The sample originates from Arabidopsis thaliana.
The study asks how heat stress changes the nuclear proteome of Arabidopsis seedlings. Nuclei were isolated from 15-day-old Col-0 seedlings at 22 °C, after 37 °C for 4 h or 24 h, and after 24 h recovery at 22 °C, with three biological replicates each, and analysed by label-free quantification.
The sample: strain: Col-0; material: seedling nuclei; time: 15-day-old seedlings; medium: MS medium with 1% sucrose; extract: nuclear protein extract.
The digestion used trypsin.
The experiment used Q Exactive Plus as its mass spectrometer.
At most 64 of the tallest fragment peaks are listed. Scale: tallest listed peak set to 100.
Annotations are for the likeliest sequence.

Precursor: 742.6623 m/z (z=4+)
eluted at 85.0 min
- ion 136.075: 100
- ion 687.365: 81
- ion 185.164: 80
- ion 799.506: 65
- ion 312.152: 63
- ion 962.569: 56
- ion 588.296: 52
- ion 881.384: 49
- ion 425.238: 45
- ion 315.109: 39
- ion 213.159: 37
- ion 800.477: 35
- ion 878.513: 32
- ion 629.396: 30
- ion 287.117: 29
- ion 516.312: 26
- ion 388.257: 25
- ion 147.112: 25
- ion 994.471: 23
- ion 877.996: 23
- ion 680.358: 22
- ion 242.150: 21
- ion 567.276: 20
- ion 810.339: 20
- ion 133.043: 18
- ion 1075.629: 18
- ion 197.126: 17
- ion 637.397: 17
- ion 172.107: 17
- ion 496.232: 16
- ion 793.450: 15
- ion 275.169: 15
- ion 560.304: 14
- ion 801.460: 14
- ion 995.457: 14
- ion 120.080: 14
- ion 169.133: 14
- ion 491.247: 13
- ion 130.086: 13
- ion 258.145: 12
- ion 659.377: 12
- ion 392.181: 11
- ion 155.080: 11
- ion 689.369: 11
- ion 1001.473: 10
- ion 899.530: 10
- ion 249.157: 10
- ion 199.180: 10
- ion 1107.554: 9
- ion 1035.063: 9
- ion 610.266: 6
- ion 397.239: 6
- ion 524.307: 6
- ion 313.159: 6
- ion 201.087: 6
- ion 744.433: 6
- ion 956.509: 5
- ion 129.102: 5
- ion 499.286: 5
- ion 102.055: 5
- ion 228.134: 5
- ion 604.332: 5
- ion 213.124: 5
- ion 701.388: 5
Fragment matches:
immonium Y: 136.075
a(2): 185.164
y(7): 799.506
internal-PVD: 312.152
y(8): 962.569
internal-PVDI: 425.238
internal-PGC[Carbamidomethyl]: 315.109
b(2): 213.159
y(5): 629.396
y(4): 516.312
y(3): 388.257
y(1): 147.112
y(16)^2: 877.996
internal-PPTAEA: 567.276
immonium C(cam): 133.043
b(6): 637.397
y(2): 275.169
internal-VDIY: 491.247
y(1)-NH3: 130.086
y(2)-NH3: 258.145
internal-DIY: 392.181
b(8): 899.530
y(19)^2: 1035.063
internal-PGC[Carbamidomethyl]PPT: 610.266
b(5): 524.307
y(1)-H2O: 129.102
y(4)-NH3: 499.286
immonium E: 102.055
Peptide call: IVPVDIYVPGC[Carbamidomethyl]PPTAEALLYGLLQLQK (good, 90%)
Modified residues: carbamidomethylation on C11
Mass error: +0.3 ppm
Bond coverage: 12 of 26
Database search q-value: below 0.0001
Protein: NADH dehydrogenase [ubiquinone] iron-sulfur protein 7, mitochondrial (At5g11770, Q42577)
Residues: 178-204
Taxon: Arabidopsis thaliana